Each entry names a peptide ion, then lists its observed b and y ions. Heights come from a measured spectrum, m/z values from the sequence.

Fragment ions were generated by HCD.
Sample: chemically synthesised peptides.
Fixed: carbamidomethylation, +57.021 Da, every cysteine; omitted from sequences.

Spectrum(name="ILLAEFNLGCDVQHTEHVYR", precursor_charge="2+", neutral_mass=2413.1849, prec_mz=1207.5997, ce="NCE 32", mass_to_charge=np.array([175.119, 227.175, 338.182, 340.259, 411.297, 437.251, 540.339, 574.310, 703.352, 801.451, 804.400, 937.934, 941.459, 1039.012, 1069.517, 1168.586, 1283.613, 1443.643, 1500.665, 1613.749, 1874.860]), intensity=np.array([360, 999, 450, 500, 150, 190, 210, 819, 310, 160, 500, 150, 629, 200, 300, 420, 180, 140, 509, 210, 130]), ann=["y1", "b2", "y2", "b3", "b4", "y3", "b5", "y4", "y5", "b7", "y6", "y15^2+", "y7", "b18^2+", "y8", "y9", "y10", "y11", "y12", "y13", "y15"])

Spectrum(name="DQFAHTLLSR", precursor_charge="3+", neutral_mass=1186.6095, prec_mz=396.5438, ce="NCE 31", mass_to_charge=np.array([175.119, 188.121, 244.093, 262.151, 363.716, 375.235, 399.235, 472.769, 488.319, 589.367, 726.426, 797.463]), intensity=np.array([420, 30, 300, 400, 799, 629, 509, 300, 470, 999, 160, 50]), ann=["y1", "y3^2+", "b2", "y2", "y6^2+", "y3", "y7^2+", "y8^2+", "y4", "y5", "y6", "y7"])

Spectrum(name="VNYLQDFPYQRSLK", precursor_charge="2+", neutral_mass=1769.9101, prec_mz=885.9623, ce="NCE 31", mass_to_charge=np.array([147.113, 214.119, 260.197, 347.229, 377.182, 446.256, 490.266, 503.330, 519.790, 577.304, 618.325, 631.389, 641.333, 697.875, 712.852, 733.352, 756.367, 779.407, 794.452, 836.428, 880.420, 891.505, 1038.573, 1153.600, 1281.659, 1394.743, 1424.696, 1511.728, 1557.806, 1624.812]), intensity=np.array([110, 969, 40, 50, 999, 40, 150, 120, 70, 20, 50, 80, 90, 160, 10, 110, 20, 210, 80, 130, 40, 969, 689, 460, 509, 190, 10, 10, 60, 20]), ann=["y1", "b2", "y2", "y3", "b3", "y7^2+", "b4", "y4", "y8^2+", "y9^2+", "b5", "y5", "y10^2+", "y11^2+", "b11^2+", "b6", "b12^2+", "y12^2+", "y6", "y13^2+", "b7", "y7", "y8", "y9", "y10", "y11", "b11", "b12", "y12", "b13"])

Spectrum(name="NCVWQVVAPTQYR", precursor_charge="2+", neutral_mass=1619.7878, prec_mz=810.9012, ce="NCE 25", mass_to_charge=np.array([175.119, 275.081, 374.149, 560.229, 664.341, 688.287, 735.378, 787.356, 834.447, 886.424, 933.515, 957.461, 1061.574, 1247.653]), intensity=np.array([30, 509, 639, 190, 939, 190, 919, 340, 999, 230, 569, 210, 519, 629]), ann=["y1", "b2", "b3", "b4", "y5", "b5", "y6", "b6", "y7", "b7", "y8", "b8", "y9", "y10"])

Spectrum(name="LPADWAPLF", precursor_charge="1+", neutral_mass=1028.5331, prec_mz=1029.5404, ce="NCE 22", mass_to_charge=np.array([211.144, 376.223, 397.208, 447.260, 583.287, 633.340, 654.325, 751.377, 864.461, 916.456]), intensity=np.array([20, 130, 30, 70, 120, 20, 999, 30, 150, 20]), ann=["b2", "y3", "b4", "y4", "b5", "y5", "b6", "b7", "b8", "y8"])

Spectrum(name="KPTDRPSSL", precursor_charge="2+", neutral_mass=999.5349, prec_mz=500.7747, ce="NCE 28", mass_to_charge=np.array([132.102, 219.134, 226.155, 403.219, 435.227, 436.727, 442.230, 559.320, 598.331, 674.347, 775.394, 872.447]), intensity=np.array([10, 10, 90, 30, 40, 450, 30, 60, 20, 50, 260, 999]), ann=["y1", "y2", "b2", "y4", "b8^2+", "y8^2+", "b4", "y5", "b5", "y6", "y7", "y8"])